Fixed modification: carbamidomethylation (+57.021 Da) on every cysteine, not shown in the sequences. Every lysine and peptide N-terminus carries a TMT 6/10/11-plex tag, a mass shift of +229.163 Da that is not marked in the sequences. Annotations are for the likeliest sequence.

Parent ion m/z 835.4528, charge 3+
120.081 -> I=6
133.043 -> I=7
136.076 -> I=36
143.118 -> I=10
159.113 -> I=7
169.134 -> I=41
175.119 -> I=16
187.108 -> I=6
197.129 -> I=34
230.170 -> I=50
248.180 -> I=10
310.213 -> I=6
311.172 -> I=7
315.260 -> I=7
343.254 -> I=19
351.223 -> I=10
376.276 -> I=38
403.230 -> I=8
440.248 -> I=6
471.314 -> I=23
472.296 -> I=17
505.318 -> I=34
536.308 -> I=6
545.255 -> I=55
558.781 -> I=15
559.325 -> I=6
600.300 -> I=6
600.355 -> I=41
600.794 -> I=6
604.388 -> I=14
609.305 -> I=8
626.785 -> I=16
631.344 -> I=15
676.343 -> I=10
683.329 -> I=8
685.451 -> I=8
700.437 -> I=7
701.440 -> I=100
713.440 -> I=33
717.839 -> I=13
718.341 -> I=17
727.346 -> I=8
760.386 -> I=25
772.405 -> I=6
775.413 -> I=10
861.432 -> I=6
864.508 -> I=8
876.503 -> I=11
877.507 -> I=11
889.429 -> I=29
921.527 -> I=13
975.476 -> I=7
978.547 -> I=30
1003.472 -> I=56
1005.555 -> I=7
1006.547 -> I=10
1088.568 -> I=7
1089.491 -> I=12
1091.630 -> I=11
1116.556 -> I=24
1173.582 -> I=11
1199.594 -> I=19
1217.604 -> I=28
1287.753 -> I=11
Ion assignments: y1 +K (376.28) | y2 +E (505.32) | y3 +V (604.39) | y4 +P (701.44) | y4^2 (351.22) | y5 +Y (864.51) | y6 +G (921.53) | y7 +G (978.55) | y8 +I (1091.63) | y10 +PV (1287.75) | b1 +I (343.25) | b2 +Q (471.31) | b3 +C (631.34) | b4 +E (760.39) | b5 +E (889.43) | b6 +N (1003.47) | b7 +L (1116.56) | b8 +T (1217.60) | b8-18 (1199.59) | a1 (315.26) | a5 (861.43) | a6 (975.48) | a7 (1088.57) | internal-PV-28 (169.13) | internal-PV (197.13) | internal-PVI (310.21) | Imm-C(cam) (133.04) | Imm-Y (136.08) | intact tag (230.17)
First choice: IQCEENLTPVIGGYPVEK
Assignment confidence: 99%
PTMs: only the fixed ones
Formula: C106[13C]8H184N24[15N]2O34S
Mass error: -1.3 ppm
Matched intensity: 62%
Protein match: Cartilage-associated protein (CRTAP, O75718)
Observed mass: 2503.337 Da
Residues whose order the peaks leave open: P9-V10

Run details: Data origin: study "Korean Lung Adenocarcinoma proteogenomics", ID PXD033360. Derived from Homo sapiens. The sample: material: lung tissue; clinical group: never-smoker lung adenocarcinoma without EGFR or ALK alteration; extract: tryptic peptides, high-pH reversed-phase fraction, global proteome; fraction: 14. Protease: trypsin. Mass spectrometer: Q Exactive. Fragmentation method: HCD.